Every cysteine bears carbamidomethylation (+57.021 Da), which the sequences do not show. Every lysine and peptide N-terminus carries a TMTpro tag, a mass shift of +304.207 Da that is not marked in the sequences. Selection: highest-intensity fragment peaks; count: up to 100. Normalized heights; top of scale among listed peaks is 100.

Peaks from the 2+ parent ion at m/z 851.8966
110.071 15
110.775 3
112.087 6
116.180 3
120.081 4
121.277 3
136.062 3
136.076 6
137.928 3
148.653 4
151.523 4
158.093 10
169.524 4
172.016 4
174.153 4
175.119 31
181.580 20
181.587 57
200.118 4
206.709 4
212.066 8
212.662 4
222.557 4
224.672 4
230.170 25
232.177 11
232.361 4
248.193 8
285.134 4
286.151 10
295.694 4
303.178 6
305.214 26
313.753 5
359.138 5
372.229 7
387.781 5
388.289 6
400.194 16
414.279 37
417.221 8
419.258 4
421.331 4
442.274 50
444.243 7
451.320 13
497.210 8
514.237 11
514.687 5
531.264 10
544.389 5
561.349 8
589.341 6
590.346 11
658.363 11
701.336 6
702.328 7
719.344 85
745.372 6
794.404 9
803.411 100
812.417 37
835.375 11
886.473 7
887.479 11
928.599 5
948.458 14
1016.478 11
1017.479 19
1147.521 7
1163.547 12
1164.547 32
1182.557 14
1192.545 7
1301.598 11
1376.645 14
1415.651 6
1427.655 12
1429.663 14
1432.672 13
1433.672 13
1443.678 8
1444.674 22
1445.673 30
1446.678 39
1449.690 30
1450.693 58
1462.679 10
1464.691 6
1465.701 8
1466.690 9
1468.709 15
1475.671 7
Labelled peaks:
y1 175.12
y2 303.18
y3 417.22
y4 531.26
y6 719.34
b1 442.27
b2 589.34
y1-NH3 158.09
y2-NH3 286.15
y3-NH3 400.19
y4-NH3 514.24
y6-H2O 701.34
y9-H3PO4 1016.48
y10-H3PO4 1163.55
b3-H3PO4 658.36
b5-H3PO4 886.47
a1 414.28
a2 561.35
Imm-H 110.07
Imm-R-NH3 112.09
Imm-F 120.08
tag ion 305.21
Shortlist: {"HFS[+79.9663]IDSTNNQR": 0.99}
Modified residues: phosphorylation on S3
Calculated monoisotopic mass: 1701.7797 Da
Error: -0.6 ppm
Bond coverage: 7 of 10
Source protein: Transcription elongation factor SPT5, putative (PF3D7_0610900, C6KSV4)
Location: 987-997

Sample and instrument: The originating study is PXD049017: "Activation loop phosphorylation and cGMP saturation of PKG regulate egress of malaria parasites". The sample under study is from Plasmodium falciparum 3D7. Digestion: trypsin. Acquisition details: instrument Orbitrap Eclipse, fragmentation HCD.